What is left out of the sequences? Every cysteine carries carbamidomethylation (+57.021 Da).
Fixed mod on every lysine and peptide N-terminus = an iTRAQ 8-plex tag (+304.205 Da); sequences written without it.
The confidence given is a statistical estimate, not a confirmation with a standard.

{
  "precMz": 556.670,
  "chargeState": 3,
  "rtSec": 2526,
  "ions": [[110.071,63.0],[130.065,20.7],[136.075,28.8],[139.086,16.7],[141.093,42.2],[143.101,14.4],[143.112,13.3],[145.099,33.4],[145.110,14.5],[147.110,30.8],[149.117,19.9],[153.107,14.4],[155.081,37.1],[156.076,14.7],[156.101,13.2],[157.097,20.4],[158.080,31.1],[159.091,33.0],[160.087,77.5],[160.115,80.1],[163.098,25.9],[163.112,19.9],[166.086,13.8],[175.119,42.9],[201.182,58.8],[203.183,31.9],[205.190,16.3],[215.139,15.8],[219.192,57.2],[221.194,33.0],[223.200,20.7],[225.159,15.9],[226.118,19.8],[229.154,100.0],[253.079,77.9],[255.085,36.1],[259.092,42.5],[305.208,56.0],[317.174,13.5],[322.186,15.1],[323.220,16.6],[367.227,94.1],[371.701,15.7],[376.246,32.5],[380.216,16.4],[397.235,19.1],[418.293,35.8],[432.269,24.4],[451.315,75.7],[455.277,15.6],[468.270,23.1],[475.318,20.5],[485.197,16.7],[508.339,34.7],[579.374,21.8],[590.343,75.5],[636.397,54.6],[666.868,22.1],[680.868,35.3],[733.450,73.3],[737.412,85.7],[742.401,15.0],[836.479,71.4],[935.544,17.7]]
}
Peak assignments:
y5^2+: 367.227
b4: 737.412
y1: 451.315
b3: 590.343
y5: 733.450
b5: 836.479
y4: 636.397
y2: 508.339
b1: 376.246
y3: 579.374
b2: 475.318
internal PGA: 226.118
b6: 935.544
Putative IDs:
1) AVDFVVPGAGK [99%]
PTMs: only the fixed ones | Chemical formula: C63[13C]14H126N18[15N]2O20 | Calculated monoisotopic mass: 1666.9868 Da | Explained intensity: 30% | Source protein: isocitrate dehydrogenase (NADP(+)) (C7M84_010014, A0A3R7M382) | Position in protein: 51-61 | Precursor neutral mass: 1666.988 Da

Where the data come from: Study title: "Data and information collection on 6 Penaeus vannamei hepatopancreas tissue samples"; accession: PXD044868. Taxon: Penaeus vannamei. Conditions of this sample: material: hepatopancreas; treatment: white spot syndrome virus infection; time: 12 h post infection. Peptides were generated by digestion with trypsin. For these measurements the instrument was Q Exactive HF.